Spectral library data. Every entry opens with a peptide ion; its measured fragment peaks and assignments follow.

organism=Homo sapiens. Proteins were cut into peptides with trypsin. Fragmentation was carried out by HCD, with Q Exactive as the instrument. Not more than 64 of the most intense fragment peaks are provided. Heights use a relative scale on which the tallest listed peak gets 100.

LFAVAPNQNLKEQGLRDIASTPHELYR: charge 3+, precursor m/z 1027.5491
120.081: 5 (imm F)
143.118: 2
143.404: 4
143.460: 3
147.351: 2
171.113: 3
175.119: 3 (y1)
212.103: 1
219.113: 2
233.165: 10 (a2)
242.150: 2 (int(AVA))
261.160: 18 (b2)
287.175: 1
318.181: 4 (int(FAV))
332.197: 29 (b3)
355.234: 2
358.212: 2
389.218: 5 (int(FAVA))
403.233: 6
403.269: 7 (a4)
431.265: 5 (b4)
451.265: 3 (y3)
457.280: 2
474.308: 3 (a5)
502.301: 3 (b5)
814.422: 3 (y6)
828.095: 1
828.429: 2
854.775: 2
855.108: 5
860.448: 10
860.781: 31
878.458: 4 (y15^2+)
884.128: 6
884.461: 25
917.151: 1 (y24^3+)
917.484: 4 (y24^3+ isotope)
941.162: 8
942.980: 2 (y16^2+)
990.186: 4
1007.023: 3 (y17^2+)
1022.213: 2
1063.572: 1 (y18^2+)
1064.074: 2 (y18^2+ isotope)
1073.534: 2 (y9)
1120.590: 3 (y19^2+)
1137.600: 1
1176.110: 1 (y20-17^2+)
1184.617: 2 (y20^2+)
1186.620: 3 (y10)
1241.641: 2 (y21^2+)
1242.142: 5 (y21^2+ isotope)
1268.655: 2
1281.660: 6 (y22-17^2+)
1290.170: 35 (y22^2+)
1290.669: 100 (y22^2+ isotope)
1317.182: 3 (y23-17^2+)
1325.690: 16 (y23^2+)
1326.188: 45 (y23^2+ isotope)
1375.224: 3 (y24^2+)
1375.723: 9 (y24^2+ isotope)
1402.729: 2
1410.742: 3 (y25^2+)
1411.240: 13
Certainty: 99%

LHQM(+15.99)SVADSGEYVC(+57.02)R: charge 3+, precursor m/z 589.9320
102.055: 16 (imm E)
110.071: 10 (imm H)
120.081: 4
129.102: 8
130.050: 4
136.076: 33 (imm Y)
141.066: 4
141.102: 2
145.060: 7 (int(SG))
159.076: 7 (int(AD-28))
159.112: 6
175.071: 5 (int(DS-28))
175.119: 22 (y1)
187.071: 18 (int(AD))
203.066: 5 (int(DS))
234.124: 2
235.144: 8
242.077: 5
251.150: 16 (b2)
256.092: 6 (int(ADS-18))
263.626: 5 (b4^2+)
274.104: 11 (int(ADS))
275.142: 4
276.102: 4 (int(QM(+15.99)))
293.144: 6
298.136: 11 (b5-18^2+)
299.144: 8 (y4^2+)
303.871: 4
303.891: 2
306.648: 4
307.142: 10 (b5^2+)
310.679: 5
318.123: 15 (y2-17)
333.672: 21
335.149: 39 (y2)
342.678: 21
347.670: 7 (b6-18^2+)
356.674: 2 (b6^2+)
379.208: 14 (b3)
434.217: 60 (y3)
441.154: 3
442.158: 4
526.244: 19 (b4)
581.253: 2
595.264: 26 (b5-18)
597.280: 100 (y4)
613.275: 28 (b5)
684.349: 6 (a6)
694.333: 18 (b6-18)
708.312: 4 (y5-18)
712.342: 23 (b6)
719.383: 3 (b7-64)
726.322: 33 (y5)
783.338: 55 (y6)
852.364: 3 (y7-18)
870.375: 50 (y7)
898.406: 14 (b8)
967.394: 7 (y8-18)
985.403: 40 (y8)
1024.450: 5 (b10-18)
1038.428: 9 (y9-18)
1042.457: 5 (b10)
1056.439: 34 (y9)
1171.499: 7 (b11)
Certainty: 99%

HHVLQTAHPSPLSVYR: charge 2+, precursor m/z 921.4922
102.054: 3
102.386: 6
110.072: 22 (imm H)
129.102: 5
175.119: 15 (y1)
175.981: 4
183.204: 4
187.062: 3
230.367: 4
247.130: 4 (a2)
258.099: 25
272.918: 3
275.125: 67 (b2)
303.881: 19
309.235: 4
356.183: 47 (b3-18)
374.193: 27 (b3)
374.623: 4
378.214: 5
398.136: 4
408.710: 4
408.741: 4
423.397: 3
432.257: 4
487.278: 7 (b4)
524.284: 5 (y4)
615.338: 18 (b5)
621.372: 4
645.335: 5
698.376: 5 (b6-18)
734.423: 6 (y6)
784.435: 20 (y14^2+)
787.424: 22 (b7)
811.408: 4
821.456: 5 (y7)
852.961: 56 (y15^2+)
857.379: 8
896.485: 9 (a8)
903.434: 4
904.475: 5
912.402: 11
912.489: 25 (precursor-18^2+)
918.502: 100 (y8)
924.478: 27 (b8)
992.878: 4
1055.559: 36 (y9)
1123.528: 5
1126.603: 22 (y10)
1149.677: 16
1227.644: 38 (y11)
1355.712: 28 (y12)
1468.783: 60 (y13)
1567.857: 60 (y14)
1842.607: 5
Certainty: 99%

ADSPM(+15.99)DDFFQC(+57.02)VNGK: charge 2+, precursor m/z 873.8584
110.071: 20
120.081: 12 (imm F)
129.102: 31 (y1-18)
147.113: 17 (y1)
157.097: 9
169.133: 16
175.119: 29
181.097: 11
187.071: 17 (b2)
204.134: 42 (y2)
208.367: 11
217.137: 33
245.095: 29 (int(PM(+15.99)))
301.150: 17 (y3-17)
304.161: 83
318.177: 78 (y3)
360.122: 22 (int(PM(+15.99)D))
360.158: 52
411.150: 11
417.244: 26 (y4)
419.189: 14
447.152: 8 (int(DSPM(+15.99)))
475.148: 34 (int(PM(+15.99)DD))
532.273: 13
560.249: 12 (y5-17)
562.180: 9
577.275: 65 (y5)
622.215: 11 (int(PM(+15.99)DDF))
660.330: 22
688.307: 20 (y6-17)
694.342: 25
705.328: 48 (y6)
705.810: 26
728.303: 8 (y12-18^2+)
728.797: 13 (y12-17^2+)
737.309: 100 (y12^2+)
743.344: 9
748.824: 12 (y13-64^2+)
751.855: 32
780.826: 12 (y13^2+)
788.388: 29
804.414: 16
804.920: 17
817.375: 29
841.412: 12
852.400: 49 (y7)
856.450: 12
864.907: 14
865.408: 18
897.341: 11
916.482: 34
999.469: 48 (y8)
1031.511: 16
1114.496: 32 (y9)
1128.533: 13
1145.553: 47
1215.568: 9
1229.523: 62 (y10)
1274.595: 32
1312.559: 16 (y11-64)
1376.562: 22 (y11)
1443.678: 17
1473.602: 9 (y12)
1502.704: 29
Certainty: 99%

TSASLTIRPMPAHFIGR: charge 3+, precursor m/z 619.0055
110.071: 17 (imm H)
116.071: 10
120.081: 4 (imm F)
127.050: 2
129.102: 7
131.081: 6 (int(SA-28))
136.076: 3
143.081: 10
145.061: 3
147.113: 2
159.076: 6 (int(SA))
161.092: 39 (a2)
171.076: 30 (b2-18)
173.129: 2 (int(SL-28))
175.119: 6 (y1)
187.144: 2 (int(LT-28))
189.087: 27 (b2)
201.123: 3 (int(SL))
215.139: 2 (int(LT))
228.097: 2 (int(SAS-18))
232.140: 2 (y2)
242.113: 19 (b3-18)
246.108: 2 (int(SAS))
260.124: 4 (b3)
315.179: 9 (y5^2+)
329.145: 6 (b4-18)
345.224: 5 (y3)
347.156: 4 (b4)
399.224: 4 (y7^2+)
424.218: 2
492.292: 13 (y4)
532.633: 3 (y14^3+)
556.311: 3 (y15^3+)
556.646: 4 (y15^3+ isotope)
582.809: 3 (y10-17^2+)
585.323: 3 (y16^3+)
588.319: 2
591.322: 5 (y10^2+)
598.327: 2
629.351: 8 (y5)
642.391: 2
647.862: 14 (y11^2+)
689.874: 3 (y12-17^2+)
698.386: 45 (y12^2+)
746.420: 3 (y13-17^2+)
754.928: 29 (y13^2+)
789.438: 5 (y14-18^2+)
789.937: 6 (y14-17^2+)
797.443: 8 (y7)
798.444: 85 (y14^2+)
824.957: 5 (y15-18^2+)
825.455: 9 (y15-17^2+)
833.962: 100 (y15^2+)
868.472: 7 (y16-18^2+)
868.973: 8 (y16-17^2+)
877.478: 40 (y16^2+)
882.474: 2
1025.533: 19 (y9)
1038.581: 2
1058.561: 3 (b10)
1125.607: 2
1164.613: 2 (y10-17)
1198.657: 2 (a12)
1226.653: 4 (b12)
Certainty: 99%